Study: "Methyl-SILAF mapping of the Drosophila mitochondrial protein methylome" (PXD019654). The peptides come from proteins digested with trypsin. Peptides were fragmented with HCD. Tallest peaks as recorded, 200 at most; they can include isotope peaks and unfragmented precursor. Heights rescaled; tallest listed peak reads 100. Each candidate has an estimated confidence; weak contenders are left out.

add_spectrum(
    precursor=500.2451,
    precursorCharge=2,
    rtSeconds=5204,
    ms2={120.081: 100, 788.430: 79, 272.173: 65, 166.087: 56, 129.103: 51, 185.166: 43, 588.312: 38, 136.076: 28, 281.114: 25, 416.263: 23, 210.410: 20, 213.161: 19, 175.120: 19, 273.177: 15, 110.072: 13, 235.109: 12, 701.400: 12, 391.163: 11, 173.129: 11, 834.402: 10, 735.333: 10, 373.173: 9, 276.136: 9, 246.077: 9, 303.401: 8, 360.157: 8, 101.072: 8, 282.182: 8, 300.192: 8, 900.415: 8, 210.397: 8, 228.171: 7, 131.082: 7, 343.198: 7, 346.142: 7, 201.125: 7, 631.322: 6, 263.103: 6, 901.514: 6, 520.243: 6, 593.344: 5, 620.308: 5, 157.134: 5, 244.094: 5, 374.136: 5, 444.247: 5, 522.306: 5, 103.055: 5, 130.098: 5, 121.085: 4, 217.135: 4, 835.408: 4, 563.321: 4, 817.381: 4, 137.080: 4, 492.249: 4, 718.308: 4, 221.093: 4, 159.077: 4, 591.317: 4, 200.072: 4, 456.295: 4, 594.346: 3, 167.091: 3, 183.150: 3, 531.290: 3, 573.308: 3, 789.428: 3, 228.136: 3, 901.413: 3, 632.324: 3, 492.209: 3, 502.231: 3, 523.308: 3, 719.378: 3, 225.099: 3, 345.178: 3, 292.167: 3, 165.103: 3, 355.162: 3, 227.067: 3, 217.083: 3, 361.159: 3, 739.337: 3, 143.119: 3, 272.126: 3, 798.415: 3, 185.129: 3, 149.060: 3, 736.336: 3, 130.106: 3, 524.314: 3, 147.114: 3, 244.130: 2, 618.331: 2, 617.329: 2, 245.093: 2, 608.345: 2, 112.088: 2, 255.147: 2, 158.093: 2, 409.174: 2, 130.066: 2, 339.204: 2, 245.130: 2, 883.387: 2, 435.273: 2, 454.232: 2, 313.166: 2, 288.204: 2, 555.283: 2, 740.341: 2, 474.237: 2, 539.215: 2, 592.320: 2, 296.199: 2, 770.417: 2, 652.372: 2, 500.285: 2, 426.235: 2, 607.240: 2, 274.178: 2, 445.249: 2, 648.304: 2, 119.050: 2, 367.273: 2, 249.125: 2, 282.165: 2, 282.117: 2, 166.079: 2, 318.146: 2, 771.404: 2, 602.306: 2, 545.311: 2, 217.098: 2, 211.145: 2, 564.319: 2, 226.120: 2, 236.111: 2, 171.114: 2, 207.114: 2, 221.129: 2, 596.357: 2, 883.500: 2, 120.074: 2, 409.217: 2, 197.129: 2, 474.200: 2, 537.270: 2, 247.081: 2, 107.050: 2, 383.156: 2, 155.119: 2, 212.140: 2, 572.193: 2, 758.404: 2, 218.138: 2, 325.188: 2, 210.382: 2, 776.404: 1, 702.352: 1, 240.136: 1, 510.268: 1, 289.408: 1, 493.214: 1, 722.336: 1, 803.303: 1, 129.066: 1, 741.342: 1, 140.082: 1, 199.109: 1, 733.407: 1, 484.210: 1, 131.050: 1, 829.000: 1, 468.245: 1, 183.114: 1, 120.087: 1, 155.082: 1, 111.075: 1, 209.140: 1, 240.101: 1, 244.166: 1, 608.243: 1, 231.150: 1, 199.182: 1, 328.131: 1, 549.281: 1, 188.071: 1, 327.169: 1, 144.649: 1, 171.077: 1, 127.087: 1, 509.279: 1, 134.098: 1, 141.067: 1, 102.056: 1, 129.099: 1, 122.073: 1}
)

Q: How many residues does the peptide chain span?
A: It contains 8 residues.

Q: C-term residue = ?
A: Residue: phenylalanine (F).

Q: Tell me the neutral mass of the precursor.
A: Evaluating 2 × (m/z − 1.00728) gives 998.476 Da.

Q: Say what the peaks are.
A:
- y1, 166.087
- y2, 281.114
- y3, 409.174
- y7, 900.415
- b2, 228.171
- b3, 343.198
- b4, 444.247
- b5, 591.317
- b6, 719.378
- b7, 834.402
- y2-H2O, 263.103
- y3-H2O, 391.163
- y4-NH3, 539.215
- y7-NH3, 883.387
- b2-NH3, 211.145
- b3-H2O, 325.188
- b4-H2O, 426.235
- b5-H2O, 573.308
- b6-NH3, 702.352
- b7-NH3, 817.381
- a5, 563.321
- int(KDT-H2O), 327.169
- int(KDT), 345.178
- int(DTFQ), 492.209
- int(KDTF), 492.249
- Q immonium, 101.072
- F immonium, 120.081
- F immonium M+1, 121.085
- y1 M+1, 167.091
- y2 M+1, 282.117
- b4 M+1, 445.249
- int(DTFQ) M+1, 493.214
- a5 M+1, 564.319
- b5 M+1, 592.320
- b7 M+1, 835.408
- y7 M+1, 901.413

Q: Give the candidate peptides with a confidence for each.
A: VKDTFQDF (very high, 99%)

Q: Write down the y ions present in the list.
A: y1, y2, y3 and y7.

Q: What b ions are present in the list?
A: b2, b3, b4, b5, b6 and b7.

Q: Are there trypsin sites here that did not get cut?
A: The chain stayed uncut after K2, which makes 1.

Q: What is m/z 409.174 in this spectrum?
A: m/z 409.174 represents y3, namely the last 3 residues (QDF), charge 1+.